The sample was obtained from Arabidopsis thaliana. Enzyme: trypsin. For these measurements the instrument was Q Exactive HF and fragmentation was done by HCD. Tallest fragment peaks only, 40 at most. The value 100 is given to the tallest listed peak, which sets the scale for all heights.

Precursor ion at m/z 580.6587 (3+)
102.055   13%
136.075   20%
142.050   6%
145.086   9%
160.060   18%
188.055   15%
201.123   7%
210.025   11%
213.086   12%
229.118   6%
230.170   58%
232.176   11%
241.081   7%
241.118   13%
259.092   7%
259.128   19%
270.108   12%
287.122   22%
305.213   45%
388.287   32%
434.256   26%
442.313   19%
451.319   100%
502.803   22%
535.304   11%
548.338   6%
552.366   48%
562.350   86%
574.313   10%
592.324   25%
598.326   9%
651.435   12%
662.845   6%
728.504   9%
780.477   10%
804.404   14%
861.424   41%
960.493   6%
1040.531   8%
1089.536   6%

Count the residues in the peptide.
11 residues long.

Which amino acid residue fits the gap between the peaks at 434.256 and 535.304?
The residue mass of threonine (T) is 101.048, which matches the gap of 101.048.

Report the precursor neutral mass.
By the relation M = (m/z − 1.00728) × 3, M is 1738.954 Da.

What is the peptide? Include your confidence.
(+304.21)-ETGPDGVEVTK(+304.21)
Conf.: 99%

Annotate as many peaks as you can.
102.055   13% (imm(E))
136.075   20% (none)
142.050   6% (none)
145.086   9% (none)
160.060   18% (none)
188.055   15% (none)
201.123   7% (none)
210.025   11% (none)
213.086   12% (none)
229.118   6% (none)
230.170   58% (none)
232.176   11% (none)
241.081   7% (none)
241.118   13% (none)
259.092   7% (none)
259.128   19% (none)
270.108   12% (int GPD)
287.122   22% (none)
305.213   45% (whole tag)
388.287   32% (none)
434.256   26% (b1)
442.313   19% (none)
451.319   100% (y1)
502.803   22% (none)
535.304   11% (b2)
548.338   6% (none)
552.366   48% (y2)
562.350   86% (none)
574.313   10% (b3-H2O)
592.324   25% (b3)
598.326   9% (none)
651.435   12% (y3)
662.845   6% (none)
728.504   9% (none)
780.477   10% (y4)
804.404   14% (b5)
861.424   41% (b6)
960.493   6% (b7)
1040.531   8% (none)
1089.536   6% (b8)